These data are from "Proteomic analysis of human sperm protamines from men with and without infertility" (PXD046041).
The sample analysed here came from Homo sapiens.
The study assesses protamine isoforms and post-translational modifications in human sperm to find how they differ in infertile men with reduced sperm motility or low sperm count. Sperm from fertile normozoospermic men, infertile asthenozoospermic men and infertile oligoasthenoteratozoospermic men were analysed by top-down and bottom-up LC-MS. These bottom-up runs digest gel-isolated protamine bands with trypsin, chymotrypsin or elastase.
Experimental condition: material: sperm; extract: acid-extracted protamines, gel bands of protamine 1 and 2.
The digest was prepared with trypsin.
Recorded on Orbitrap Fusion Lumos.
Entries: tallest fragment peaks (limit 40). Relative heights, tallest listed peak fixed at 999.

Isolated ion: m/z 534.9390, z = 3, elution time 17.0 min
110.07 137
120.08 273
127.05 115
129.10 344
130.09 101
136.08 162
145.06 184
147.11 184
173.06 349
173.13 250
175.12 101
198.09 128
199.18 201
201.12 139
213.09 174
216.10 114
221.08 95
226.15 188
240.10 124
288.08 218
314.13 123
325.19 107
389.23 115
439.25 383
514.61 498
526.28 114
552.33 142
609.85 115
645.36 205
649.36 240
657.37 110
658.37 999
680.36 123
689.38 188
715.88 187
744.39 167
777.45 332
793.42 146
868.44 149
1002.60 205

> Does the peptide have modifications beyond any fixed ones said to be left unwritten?
Nope.

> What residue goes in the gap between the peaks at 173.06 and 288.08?
Spacing 115.02 -> aspartate (D), residue mass 115.03.

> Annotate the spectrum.
658.37 is y12^2, 439.25 is y12^3, 173.06 is b2, 129.10 is y1-18, 777.45 is y7, 120.08 is imm(F), 173.13 is internal TV-28, 649.36 is y12-18^2, 288.08 is b3, 1002.60 is y9, 226.15 is internal PK, 715.88 is y13^2, 145.06 is a2, 147.11 is y1, 213.09 is internal DP, 744.39 is y14^2, 552.33 is y10^2, 201.12 is internal TV, 314.13 is internal PDT, 609.85 is y11^2, 389.23 is y7^2, 130.09 is y1-17

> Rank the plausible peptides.
DGDPDTPKPVSFTVK
Probability: 99%